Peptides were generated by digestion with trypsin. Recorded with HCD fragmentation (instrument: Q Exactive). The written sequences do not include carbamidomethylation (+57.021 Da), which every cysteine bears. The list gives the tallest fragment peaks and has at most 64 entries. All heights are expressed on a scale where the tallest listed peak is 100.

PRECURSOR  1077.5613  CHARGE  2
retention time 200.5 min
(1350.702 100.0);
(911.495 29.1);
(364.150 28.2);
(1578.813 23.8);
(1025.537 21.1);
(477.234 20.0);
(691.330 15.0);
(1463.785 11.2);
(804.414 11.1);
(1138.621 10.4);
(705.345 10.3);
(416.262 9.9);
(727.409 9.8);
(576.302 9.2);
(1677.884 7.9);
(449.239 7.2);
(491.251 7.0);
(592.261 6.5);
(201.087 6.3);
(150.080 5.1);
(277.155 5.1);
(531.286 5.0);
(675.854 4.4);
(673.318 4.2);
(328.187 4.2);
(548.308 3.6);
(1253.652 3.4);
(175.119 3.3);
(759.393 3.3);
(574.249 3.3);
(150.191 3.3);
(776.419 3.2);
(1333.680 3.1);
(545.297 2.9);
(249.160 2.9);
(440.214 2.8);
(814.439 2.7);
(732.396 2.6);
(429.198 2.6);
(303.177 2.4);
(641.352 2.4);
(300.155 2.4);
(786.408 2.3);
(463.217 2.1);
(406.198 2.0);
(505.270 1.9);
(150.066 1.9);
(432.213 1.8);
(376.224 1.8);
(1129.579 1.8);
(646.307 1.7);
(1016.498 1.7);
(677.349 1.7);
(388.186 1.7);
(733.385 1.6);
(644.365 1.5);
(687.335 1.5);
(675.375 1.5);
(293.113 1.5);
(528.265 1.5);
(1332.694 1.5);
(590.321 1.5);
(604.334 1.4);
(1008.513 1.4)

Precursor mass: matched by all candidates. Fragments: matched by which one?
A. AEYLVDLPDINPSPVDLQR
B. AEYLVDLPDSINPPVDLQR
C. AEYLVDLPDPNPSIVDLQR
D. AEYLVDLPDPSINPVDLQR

(A)

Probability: 99%
Identified fragments: 175.119: y1; 303.177: y2; 416.262: y3; 531.286: y4; 727.409: y6; 814.439: y7; 911.495: y8; 1025.537: y9; 1138.621: y10; 1253.652: y11; 1350.702: y12; 675.854: y12++; 1463.785: y13; 732.396: y13++; 1578.813: y14; 1677.884: y15; 201.087: b2; 364.150: b3; 477.234: b4; 576.302: b5; 691.330: b6; 804.414: b7; 1016.498: b9; 1129.579: b10; 1008.513: y9-NH3; 1332.694: y12-H2O; 1333.680: y12-NH3; 673.318: b6-H2O; 786.408: b7-H2O; 449.239: a4; 548.308: a5; 776.419: a7; 249.160: int. YL-CO; 277.155: int. YL; 293.113: int. EY; 328.187: int. LVD; 376.224: int. YLV; 388.186: int. EYL-H2O; 406.198: int. EYL; 440.214: int. PDIN; 491.251: int. YLVD